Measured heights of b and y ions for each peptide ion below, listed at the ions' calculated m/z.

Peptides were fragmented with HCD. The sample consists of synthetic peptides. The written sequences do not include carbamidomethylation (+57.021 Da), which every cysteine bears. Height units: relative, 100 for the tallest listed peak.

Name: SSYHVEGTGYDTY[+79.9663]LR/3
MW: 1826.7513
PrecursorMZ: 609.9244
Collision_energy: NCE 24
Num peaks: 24
175.071 3 b2
175.119 13 y1
288.203 13 y2
316.644 11 y4++
374.157 22 y5++
455.689 10 y6++
459.701 6 b9++
475.194 12 b4
484.200 5 y7++
531.233 27 y3
541.233 4 b10++
574.262 5 b5
598.746 16 b11++
632.280 50 y4
649.270 6 b12++
703.305 10 b6
747.307 100 y5
760.326 10 b7
861.374 21 b8
910.371 13 y6
918.395 51 b9
967.392 10 y7
1081.458 16 b10
1196.485 5 b11

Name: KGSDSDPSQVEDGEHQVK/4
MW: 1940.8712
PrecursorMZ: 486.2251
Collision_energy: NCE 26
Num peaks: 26
147.113 5 y1
246.181 3 y2
256.153 3 y4++
344.151 9 b7++
347.505 2 y9+++
349.185 9 y6++
374.240 3 y3
387.667 5 b8++
388.183 8 b4
406.698 8 y7++
451.553 52 y12+++
471.220 17 y8++
475.215 11 b5
511.299 7 y4
520.754 48 y9++
584.783 20 y10++
590.242 100 b6
628.299 22 y11++
676.826 24 y12++
687.294 5 b7
697.363 8 y6
774.326 7 b8
812.390 13 y7
902.385 6 b9
941.432 13 y8
1040.501 4 y9

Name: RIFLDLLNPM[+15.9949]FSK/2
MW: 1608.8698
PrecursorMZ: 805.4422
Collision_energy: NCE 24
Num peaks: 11
147.113 8 y1
234.145 25 y2
381.213 25 y3
625.301 67 y5
645.372 58 b5
739.344 17 y6
871.540 42 b7
965.512 42 y8
985.583 100 b8
1229.671 17 b10
1376.740 17 b11

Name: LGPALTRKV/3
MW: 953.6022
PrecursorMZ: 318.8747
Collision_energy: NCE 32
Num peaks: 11
118.086 2 y1
171.113 9 b2
246.181 9 y2
308.711 4 y5++
344.229 4 y6++
392.756 10 y7++
402.282 6 y3
421.266 3 y8++
503.330 52 y4
616.414 61 y5
687.451 100 y6

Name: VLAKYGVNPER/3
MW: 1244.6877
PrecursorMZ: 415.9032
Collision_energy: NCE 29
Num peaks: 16
175.119 14 y1
201.111 8 y3++
213.160 11 b2
304.162 5 y2
401.214 37 y3
481.756 31 y8++
515.257 22 y4
517.275 26 y9++
573.817 12 y10++
614.326 8 y5
632.377 6 b6
671.347 52 y6
731.445 3 b7
834.410 100 y7
962.505 4 y8
1033.542 1 y9

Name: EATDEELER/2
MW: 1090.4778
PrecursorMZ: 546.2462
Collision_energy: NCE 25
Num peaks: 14
175.119 36 y1
201.087 32 b2
302.135 8 b3
304.162 54 y2
395.682 7 y6++
417.162 6 b4
417.246 65 y3
446.206 64 y7++
481.725 7 y8++
546.288 100 y4
675.331 80 y5
790.358 83 y6
891.405 80 y7
962.443 8 y8

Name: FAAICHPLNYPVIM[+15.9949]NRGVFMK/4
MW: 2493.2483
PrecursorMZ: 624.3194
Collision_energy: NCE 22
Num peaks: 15
219.113 24 b2
290.150 6 b3
436.570 3 y11+++
594.287 1 b10++
598.985 4 y15+++
654.352 9 y11++
692.348 1 b12++
698.014 13 y17+++
700.324 1 b6
735.709 15 y18+++
759.388 100 y19+++
783.067 27 y20+++
783.388 39 b20+++
792.905 1 y13++
897.973 6 y15++

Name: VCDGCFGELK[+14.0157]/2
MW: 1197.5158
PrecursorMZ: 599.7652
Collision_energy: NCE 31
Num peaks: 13
161.128 6 y1
260.106 22 b2
274.213 21 y2
375.133 4 b3
403.255 3 y3
432.155 1 b4
460.277 15 y4
550.231 26 y9++
607.345 18 y5
767.376 9 y6
824.397 51 y7
939.424 100 y8
1099.455 27 y9

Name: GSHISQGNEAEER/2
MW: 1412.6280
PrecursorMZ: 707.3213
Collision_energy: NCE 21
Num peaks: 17
175.119 6 y1
282.120 43 b3
304.162 7 y2
395.204 53 b4
482.236 13 b5
504.241 4 y4
610.294 17 b6
633.284 3 y5
635.295 58 y11++
667.316 3 b7
678.811 4 y12++
804.348 27 y7
910.401 6 b9
932.407 17 y8
1019.439 100 y9
1110.481 9 b11
1132.523 31 y10

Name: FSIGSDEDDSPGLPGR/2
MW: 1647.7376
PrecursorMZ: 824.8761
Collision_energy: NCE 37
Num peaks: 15
175.119 25 y1
232.140 4 y2
235.108 24 b2
329.193 100 y3
499.299 9 y5
596.352 66 y6
683.383 88 y7
798.410 30 y8
913.437 19 y9
1042.480 28 y10
1157.507 14 y11
1244.539 18 y12
1301.560 61 y13
1414.645 7 y14
1501.677 5 y15

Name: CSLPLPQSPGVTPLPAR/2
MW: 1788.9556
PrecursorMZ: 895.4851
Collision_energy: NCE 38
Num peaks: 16
175.119 20 y1
248.070 23 b2
343.209 15 y3
361.154 25 b3
458.207 10 b4
553.346 27 y5
610.343 10 y12++
654.393 21 y6
753.462 3 y7
810.483 4 y8
907.536 67 y9
994.568 42 y10
1122.627 8 y11
1219.679 100 y12
1332.763 3 y13
1429.816 30 y14

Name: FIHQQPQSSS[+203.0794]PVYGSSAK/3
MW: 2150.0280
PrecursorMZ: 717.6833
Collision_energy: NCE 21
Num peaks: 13
398.219 8 b3
404.714 37 y8++
440.227 43 b7++
483.743 9 b8++
526.277 7 b4
527.259 10 b9++
612.299 12 y6
654.336 70 b5
711.367 14 y7
749.357 9 y13++
808.420 100 y8
966.479 31 b8
1053.511 10 b9

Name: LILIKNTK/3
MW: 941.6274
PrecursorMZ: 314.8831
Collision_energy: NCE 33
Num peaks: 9
147.113 58 y1
227.175 32 b2
248.160 35 y2
302.195 8 y5++
358.737 11 y6++
362.203 100 y3
490.298 91 y4
603.382 64 y5
716.466 19 y6

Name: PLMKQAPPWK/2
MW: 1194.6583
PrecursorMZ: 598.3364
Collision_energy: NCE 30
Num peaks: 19
147.113 9 y1
211.144 16 b2
333.192 3 y2
342.185 3 b3
427.748 1 y7++
430.245 6 y3
432.244 2 b8++
493.268 4 y8++
525.284 1 b9++
527.298 21 y4
549.810 5 y9++
598.335 100 y5
669.375 7 b6
726.393 4 y6
766.428 2 b7
854.488 7 y7
985.529 12 y8
1049.560 3 b9
1098.613 1 y9